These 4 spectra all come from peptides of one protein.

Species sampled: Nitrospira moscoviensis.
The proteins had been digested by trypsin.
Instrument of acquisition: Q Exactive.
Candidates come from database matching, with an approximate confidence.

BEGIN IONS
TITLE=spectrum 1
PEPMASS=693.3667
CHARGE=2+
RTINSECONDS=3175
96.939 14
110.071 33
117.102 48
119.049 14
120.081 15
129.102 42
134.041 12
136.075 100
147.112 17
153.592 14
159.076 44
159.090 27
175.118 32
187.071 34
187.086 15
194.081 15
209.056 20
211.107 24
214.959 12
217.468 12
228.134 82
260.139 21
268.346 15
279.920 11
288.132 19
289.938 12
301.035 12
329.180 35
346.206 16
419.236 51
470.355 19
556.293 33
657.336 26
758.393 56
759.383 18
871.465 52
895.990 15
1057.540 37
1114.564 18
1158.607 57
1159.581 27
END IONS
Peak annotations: 110.071 imm(H); 120.081 imm(F); 159.090 imm(W); 175.118 y1; 211.107 b2-NH3; 228.134 b2; 260.139 int TW-CO; 288.132 int TW; 329.180 b3; 419.236 y3; 556.293 y4; 657.336 y5; 758.393 y6; 871.465 y7; 1057.540 y8; 1158.607 y9
Peptide: VQTWLTTHPFR
Probability correct: 99%

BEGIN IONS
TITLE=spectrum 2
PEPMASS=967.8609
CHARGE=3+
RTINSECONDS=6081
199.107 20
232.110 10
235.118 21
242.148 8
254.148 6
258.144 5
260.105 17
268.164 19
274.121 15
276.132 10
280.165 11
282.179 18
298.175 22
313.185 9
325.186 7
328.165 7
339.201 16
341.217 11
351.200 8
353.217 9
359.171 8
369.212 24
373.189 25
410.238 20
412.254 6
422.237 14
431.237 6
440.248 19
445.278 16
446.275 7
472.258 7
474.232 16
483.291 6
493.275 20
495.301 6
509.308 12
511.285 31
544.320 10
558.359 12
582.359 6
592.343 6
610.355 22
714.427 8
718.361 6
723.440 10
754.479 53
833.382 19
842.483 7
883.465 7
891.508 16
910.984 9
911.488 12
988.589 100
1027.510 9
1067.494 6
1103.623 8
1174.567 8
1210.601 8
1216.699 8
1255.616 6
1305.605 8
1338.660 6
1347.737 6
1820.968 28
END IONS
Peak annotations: 199.107 b2; 232.110 int C(+57.02)V-CO; 235.118 int PH; 242.148 int LQ; 258.144 y2-NH3; 260.105 int C(+57.02)V; 268.164 int PVA; 274.121 int LC(+57.02); 276.132 int FQ; 280.165 b3-H2O; 298.175 b3; 313.185 int VAAA; 339.201 int PVAA; 341.217 a4; 351.200 b4-H2O; 359.171 int C(+57.02)VV; 369.212 b4; 373.189 int VLC(+57.02); 410.238 int PVAAA; 412.254 a5; 422.237 b5-H2O; 431.237 int PHPV; 440.248 b5; 445.278 y4; 446.275 y8^2+; 472.258 int VLC(+57.02)V; 474.232 int PTFQ; 483.291 a6; 493.275 b6-H2O; 509.308 int PVAAAV; 511.285 b6; 544.320 int PHPVI; 558.359 y5; 582.359 a7; 592.343 b7-H2O; 610.355 b7; 718.361 int PTFQML; 723.440 b8; 754.479 y7; 883.465 b9; 910.984 y16^2+; 911.488 y16^2+ M+1; 988.589 y9; 1103.623 y10; 1216.699 y11; 1347.737 y12; 1820.968 y16
Peptide: TPVAAAVLC(+57.02)VVPTFQMLDPHPVIGLQK
Probability correct: 99%

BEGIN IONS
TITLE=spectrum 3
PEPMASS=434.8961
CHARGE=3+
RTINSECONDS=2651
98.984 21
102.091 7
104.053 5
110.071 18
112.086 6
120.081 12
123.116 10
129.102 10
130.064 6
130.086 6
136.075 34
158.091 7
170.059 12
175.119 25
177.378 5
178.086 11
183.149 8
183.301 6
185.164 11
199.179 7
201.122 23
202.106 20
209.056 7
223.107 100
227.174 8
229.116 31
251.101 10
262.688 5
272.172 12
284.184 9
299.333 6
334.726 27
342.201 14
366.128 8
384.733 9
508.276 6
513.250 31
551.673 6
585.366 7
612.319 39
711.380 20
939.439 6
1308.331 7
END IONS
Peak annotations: 110.071 imm(H); 112.086 imm(R-NH3); 136.075 imm(Y); 158.091 y1-NH3; 175.119 y1; 199.179 int LL-CO; 201.122 int DL-CO; 223.107 a2; 227.174 int LL; 229.116 int DL; 251.101 b2; 342.201 int DLL; 366.128 b3; 513.250 y5; 612.319 y6; 711.380 y7
Peptide: SYDLLVVGSHGR
Probability correct: 99%

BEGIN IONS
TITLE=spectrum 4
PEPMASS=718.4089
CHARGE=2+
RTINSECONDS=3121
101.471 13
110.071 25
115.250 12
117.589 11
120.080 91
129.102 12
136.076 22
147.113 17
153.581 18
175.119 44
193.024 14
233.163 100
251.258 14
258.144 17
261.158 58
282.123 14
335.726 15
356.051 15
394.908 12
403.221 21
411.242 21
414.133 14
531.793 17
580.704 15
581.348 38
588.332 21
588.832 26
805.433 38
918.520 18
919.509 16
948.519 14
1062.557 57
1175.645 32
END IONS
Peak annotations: 110.071 imm(H); 120.080 imm(F); 175.119 y1; 233.163 a2; 258.144 int LGS; 261.158 b2; 403.221 y7^2+; 411.242 y3; 531.793 y10^2+; 581.348 y5; 588.332 y11^2+; 588.832 y11^2+ M+1; 805.433 y7; 918.520 y8; 1175.645 y11
Peptide: FLLGSISHGIVHR
Probability correct: 99%

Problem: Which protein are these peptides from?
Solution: Putative Universal stress protein (NITMOv2_3935, A0A0K2GH84).

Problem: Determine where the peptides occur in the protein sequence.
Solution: VQTWLTTHPFR (164-174), TPVAAAVLCVVPTFQMLDPHPVIGLQK (175-201), SYDLLVVGSHGR (247-258), FLLGSISHGIVHR (264-276).

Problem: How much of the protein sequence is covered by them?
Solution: They cover 22% of the protein, 63 of its 285 residues.